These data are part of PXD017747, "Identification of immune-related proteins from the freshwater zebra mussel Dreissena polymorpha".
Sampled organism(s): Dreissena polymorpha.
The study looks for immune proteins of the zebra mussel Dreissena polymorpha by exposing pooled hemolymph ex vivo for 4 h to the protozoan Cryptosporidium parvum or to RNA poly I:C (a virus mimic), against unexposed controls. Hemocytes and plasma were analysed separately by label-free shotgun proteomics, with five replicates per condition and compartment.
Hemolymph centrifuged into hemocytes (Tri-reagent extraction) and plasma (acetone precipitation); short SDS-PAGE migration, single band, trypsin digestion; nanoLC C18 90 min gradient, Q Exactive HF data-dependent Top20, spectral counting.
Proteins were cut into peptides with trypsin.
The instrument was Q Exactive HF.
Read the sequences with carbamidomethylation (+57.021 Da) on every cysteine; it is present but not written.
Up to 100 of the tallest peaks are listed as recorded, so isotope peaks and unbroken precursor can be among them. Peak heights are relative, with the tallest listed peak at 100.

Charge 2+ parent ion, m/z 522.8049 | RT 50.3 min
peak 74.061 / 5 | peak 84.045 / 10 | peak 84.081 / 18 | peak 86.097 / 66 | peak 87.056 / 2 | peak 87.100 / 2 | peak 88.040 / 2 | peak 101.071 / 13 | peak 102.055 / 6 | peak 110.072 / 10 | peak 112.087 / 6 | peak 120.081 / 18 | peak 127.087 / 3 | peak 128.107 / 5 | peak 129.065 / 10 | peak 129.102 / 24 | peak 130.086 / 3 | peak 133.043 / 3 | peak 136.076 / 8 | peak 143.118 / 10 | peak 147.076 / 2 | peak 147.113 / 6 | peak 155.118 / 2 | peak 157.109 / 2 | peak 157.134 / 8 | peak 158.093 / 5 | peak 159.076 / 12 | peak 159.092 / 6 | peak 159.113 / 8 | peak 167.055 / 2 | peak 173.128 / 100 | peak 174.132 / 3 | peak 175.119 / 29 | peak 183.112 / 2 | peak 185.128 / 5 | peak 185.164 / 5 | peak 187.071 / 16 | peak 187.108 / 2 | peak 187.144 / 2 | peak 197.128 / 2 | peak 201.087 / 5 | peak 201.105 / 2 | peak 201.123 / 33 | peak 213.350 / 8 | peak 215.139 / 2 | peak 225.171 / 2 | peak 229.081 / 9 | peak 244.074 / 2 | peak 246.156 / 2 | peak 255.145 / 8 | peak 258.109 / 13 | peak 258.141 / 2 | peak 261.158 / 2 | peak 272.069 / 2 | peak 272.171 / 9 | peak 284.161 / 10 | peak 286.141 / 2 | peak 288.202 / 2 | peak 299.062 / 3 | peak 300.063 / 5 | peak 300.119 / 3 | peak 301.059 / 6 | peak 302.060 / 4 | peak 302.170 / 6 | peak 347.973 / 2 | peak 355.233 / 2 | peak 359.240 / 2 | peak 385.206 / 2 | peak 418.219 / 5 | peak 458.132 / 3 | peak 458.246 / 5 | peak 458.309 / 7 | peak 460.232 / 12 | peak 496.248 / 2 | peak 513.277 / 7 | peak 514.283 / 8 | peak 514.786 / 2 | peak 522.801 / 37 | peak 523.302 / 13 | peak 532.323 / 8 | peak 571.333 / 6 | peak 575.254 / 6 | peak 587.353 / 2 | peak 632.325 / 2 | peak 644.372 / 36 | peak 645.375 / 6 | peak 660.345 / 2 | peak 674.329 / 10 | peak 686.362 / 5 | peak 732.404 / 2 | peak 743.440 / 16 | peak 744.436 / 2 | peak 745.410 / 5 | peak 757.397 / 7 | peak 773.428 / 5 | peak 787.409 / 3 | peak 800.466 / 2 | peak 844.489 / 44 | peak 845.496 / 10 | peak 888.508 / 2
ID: TVTVGEVLAR
Confidence: very strong
Modifications: none | Elemental formula: C45H81N13O15 | Explained intensity: 52% | Backbone bonds with an ion: 8 of 9 | Protein match: Uncharacterized protein (DPMN_083212, A0A9D4BI75) | Species: Dreissena polymorpha | Order taken from the database: T1-V2
Interpreted peaks:
* 74.061 = a1
* 84.045 = immonium E-H2O
* 86.097 = immonium L/I
* 87.100 = immonium L/I iso1
* 102.055 = immonium E
* 112.087 = immonium R-NH3
* 157.109 = y1-H2O
* 157.134 = LA-CO internal
* 158.093 = y1-NH3
* 159.076 = GE-CO internal
* 173.128 = a2
* 174.132 = a2 iso1
* 175.119 = y1
* 183.112 = b2-H2O
* 185.128 = LA internal
* 187.071 = GE internal
* 201.123 = b2
* 246.156 = y2
* 284.161 = b3-H2O
* 286.141 = VGE internal
* 302.170 = b3
* 359.240 = y3
* 385.206 = VGEV internal
* 458.309 = y4
* 587.353 = y5
* 644.372 = y6
* 645.375 = y6 iso1
* 743.440 = y7
* 844.489 = y8
* 845.496 = y8 iso1